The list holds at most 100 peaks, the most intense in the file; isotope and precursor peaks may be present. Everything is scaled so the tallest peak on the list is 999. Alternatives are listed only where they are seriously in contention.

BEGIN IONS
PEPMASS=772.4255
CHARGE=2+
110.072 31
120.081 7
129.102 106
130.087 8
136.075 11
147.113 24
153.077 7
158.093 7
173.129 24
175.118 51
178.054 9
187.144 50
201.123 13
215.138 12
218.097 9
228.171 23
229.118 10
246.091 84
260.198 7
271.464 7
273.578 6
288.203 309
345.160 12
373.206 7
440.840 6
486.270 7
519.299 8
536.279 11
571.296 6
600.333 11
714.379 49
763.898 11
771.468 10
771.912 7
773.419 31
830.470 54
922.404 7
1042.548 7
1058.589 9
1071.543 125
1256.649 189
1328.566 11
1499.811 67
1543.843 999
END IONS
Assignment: TIRDIDVTQVDIR (90%)
Molecular formula: C65H114N20O23 | Calculated monoisotopic mass: 1542.8366 Da | Share of listed intensity explained: 71% | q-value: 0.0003 | Source protein: Uncharacterized protein (NEMVEDRAFT_v1g242428, A7S2M2) | Residues: 152-164 | Species: Nematostella vectensis | Measured neutral mass: 1542.836 Da
Fragment matches: 158.093 y1-NH3+, 175.118 y1+, 187.144 a2+, 215.138 b2+, 288.203 y2+, 486.270 b4+, 714.379 b6+, 830.470 y7+, 1042.548 b9+, 1058.589 y9+, 1256.649 b11+, 1543.843 p+

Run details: Species sampled: Nematostella vectensis. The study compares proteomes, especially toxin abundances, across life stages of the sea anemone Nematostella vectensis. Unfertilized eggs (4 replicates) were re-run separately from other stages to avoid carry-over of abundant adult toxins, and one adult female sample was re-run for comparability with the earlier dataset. The protease here was trypsin. Instrument = Q Exactive. Note that fragments of known charge are reported as if singly charged.